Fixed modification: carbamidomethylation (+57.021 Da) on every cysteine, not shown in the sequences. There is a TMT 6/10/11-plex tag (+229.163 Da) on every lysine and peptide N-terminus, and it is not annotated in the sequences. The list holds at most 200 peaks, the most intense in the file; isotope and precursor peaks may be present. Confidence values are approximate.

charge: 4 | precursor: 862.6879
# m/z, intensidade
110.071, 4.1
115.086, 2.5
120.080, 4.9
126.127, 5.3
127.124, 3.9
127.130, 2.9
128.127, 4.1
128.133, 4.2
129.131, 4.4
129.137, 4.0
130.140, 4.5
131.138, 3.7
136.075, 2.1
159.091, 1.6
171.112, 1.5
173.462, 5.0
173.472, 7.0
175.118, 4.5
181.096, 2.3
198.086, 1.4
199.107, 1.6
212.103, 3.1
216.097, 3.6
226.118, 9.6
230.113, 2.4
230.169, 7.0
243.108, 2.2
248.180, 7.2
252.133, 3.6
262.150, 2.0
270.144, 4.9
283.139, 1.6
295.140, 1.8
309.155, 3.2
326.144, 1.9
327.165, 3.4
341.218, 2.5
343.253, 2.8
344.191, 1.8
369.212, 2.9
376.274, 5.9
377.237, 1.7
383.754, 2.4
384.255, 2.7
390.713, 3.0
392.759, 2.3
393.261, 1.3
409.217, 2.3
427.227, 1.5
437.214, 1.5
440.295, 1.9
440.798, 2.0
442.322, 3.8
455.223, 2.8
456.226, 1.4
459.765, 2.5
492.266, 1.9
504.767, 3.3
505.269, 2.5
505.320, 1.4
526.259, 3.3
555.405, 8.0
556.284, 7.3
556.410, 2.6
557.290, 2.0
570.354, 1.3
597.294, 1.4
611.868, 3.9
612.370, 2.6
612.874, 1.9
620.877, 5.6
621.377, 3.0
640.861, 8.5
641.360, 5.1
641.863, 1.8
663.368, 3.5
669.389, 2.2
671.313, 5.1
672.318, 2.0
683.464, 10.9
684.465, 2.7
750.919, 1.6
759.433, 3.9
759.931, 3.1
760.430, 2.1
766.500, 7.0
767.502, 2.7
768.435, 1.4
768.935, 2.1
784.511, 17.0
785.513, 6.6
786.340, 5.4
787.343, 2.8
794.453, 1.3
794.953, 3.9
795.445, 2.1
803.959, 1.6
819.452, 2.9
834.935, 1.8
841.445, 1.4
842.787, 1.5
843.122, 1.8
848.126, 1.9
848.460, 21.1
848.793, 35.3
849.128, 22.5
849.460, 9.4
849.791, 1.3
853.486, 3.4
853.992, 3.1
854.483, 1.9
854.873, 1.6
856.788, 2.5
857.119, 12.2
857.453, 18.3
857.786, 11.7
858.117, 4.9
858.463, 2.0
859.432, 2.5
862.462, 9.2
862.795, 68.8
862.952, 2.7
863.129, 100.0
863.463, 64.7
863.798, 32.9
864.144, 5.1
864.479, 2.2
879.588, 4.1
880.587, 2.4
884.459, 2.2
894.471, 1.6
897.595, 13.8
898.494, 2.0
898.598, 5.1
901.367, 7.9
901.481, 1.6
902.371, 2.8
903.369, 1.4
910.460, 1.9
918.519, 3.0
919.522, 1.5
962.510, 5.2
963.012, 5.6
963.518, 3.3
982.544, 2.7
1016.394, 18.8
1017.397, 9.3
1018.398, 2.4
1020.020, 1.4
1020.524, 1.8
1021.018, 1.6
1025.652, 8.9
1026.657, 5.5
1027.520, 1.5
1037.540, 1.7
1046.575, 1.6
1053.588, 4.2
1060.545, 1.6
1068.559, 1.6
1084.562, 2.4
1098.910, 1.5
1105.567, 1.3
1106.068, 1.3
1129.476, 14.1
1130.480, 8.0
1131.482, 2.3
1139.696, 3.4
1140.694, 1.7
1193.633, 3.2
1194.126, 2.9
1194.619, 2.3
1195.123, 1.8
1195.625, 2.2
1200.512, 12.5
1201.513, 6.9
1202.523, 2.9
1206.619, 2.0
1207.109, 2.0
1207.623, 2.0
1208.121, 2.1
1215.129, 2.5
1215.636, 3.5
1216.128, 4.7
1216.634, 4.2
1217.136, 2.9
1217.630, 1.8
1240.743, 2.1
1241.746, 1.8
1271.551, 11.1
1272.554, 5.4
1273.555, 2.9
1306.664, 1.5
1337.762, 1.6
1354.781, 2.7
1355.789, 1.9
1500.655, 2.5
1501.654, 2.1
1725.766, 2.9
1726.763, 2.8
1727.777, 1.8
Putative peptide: IVIQTLQNTNPTAVPQTQAALDDDDFFSR (0.90)
Mods: only the fixed ones; Explained intensity: 36%; Cleavages seen: 23 of 28; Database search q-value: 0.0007; From protein: Protein transport protein SEC31 (CTHT_0002660, G0RZE3); Neutral mass: 3446.722 Da; Order taken from the database: P11-V14, P15-Q16, T17-Q18
Peak annotations: 120.080 -> imm. F | 126.127 -> reporter | 127.124 -> reporter | 127.130 -> reporter | 128.127 -> reporter | 128.133 -> reporter | 129.131 -> reporter | 129.137 -> reporter | 130.140 -> reporter | 131.138 -> reporter | 171.112 -> int(AV) | 175.118 -> y1+ | 181.096 -> int(PT-H2O) | 198.086 -> int(NT-H2O) | 199.107 -> int(PT) | 212.103 -> int(NP) | 216.097 -> int(NT) | 226.118 -> int(PQ) | 230.113 -> int(QT) | 230.169 -> intact tag | 243.108 -> int(QN) | 252.133 -> int(PTA-H2O) | 262.150 -> y2+ | 270.144 -> int(PTA) | 309.155 -> int(PQT-H2O) | 327.165 -> int(PQT) | 341.218 -> int(VIQ) | 343.253 -> b1+ | 369.212 -> int(PTAV) | 409.217 -> y3+ | 442.322 -> b2+ | 455.223 -> int(PQTQ) | 456.226 -> int(PQTQ) isotope | 526.259 -> int(PQTQA) | 555.405 -> b3+ | 556.284 -> y4+ | 556.410 -> b3+ isotope | 557.290 -> y4+ isotope | 597.294 -> int(PQTQAA) | 671.313 -> y5+ | 672.318 -> y5+ isotope | 683.464 -> b4+ | 684.465 -> b4+ isotope | 766.500 -> b5-H2O+ | 767.502 -> b5-H2O+ isotope | 784.511 -> b5+ | 785.513 -> b5+ isotope | 786.340 -> y6+ | 787.343 -> y6+ isotope | 854.873 -> y15-NH3++ | 879.588 -> b6-H2O+ | 880.587 -> b6-H2O+ isotope | 897.595 -> b6+ | 898.598 -> b6+ isotope | 901.367 -> y7+ | 902.371 -> y7+ isotope | 903.369 -> y7+ 2nd isotope | 1016.394 -> y8+ | 1017.397 -> y8+ isotope | 1018.398 -> y8+ 2nd isotope | 1025.652 -> b7+ | 1026.657 -> b7+ isotope | 1129.476 -> y9+ | 1130.480 -> y9+ isotope | 1131.482 -> y9+ 2nd isotope | 1139.696 -> b8+ | 1140.694 -> b8+ isotope | 1200.512 -> y10+ | 1201.513 -> y10+ isotope | 1202.523 -> y10+ 2nd isotope | 1240.743 -> b9+ | 1241.746 -> b9+ isotope | 1271.551 -> y11+ | 1272.554 -> y11+ isotope | 1273.555 -> y11+ 2nd isotope | 1337.762 -> b10-NH3+ | 1354.781 -> b10+ | 1355.789 -> b10+ isotope | 1500.655 -> y13+ | 1501.654 -> y13+ isotope | 1725.766 -> y15+ | 1726.763 -> y15+ isotope | 1727.777 -> y15+ 2nd isotope

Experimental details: The analysed material came from Thermochaetoides thermophila. Sample conditions: strain: CGMCC 3.17990; material: mycelium; medium: CCM medium; time: 3 days growth; temperature: 30, 50 and 55 °C mixed in one TMT set; fraction: 5. The protein sample was treated with trypsin for digestion. Fragmentation was carried out by HCD, with Q Exactive Plus as the instrument.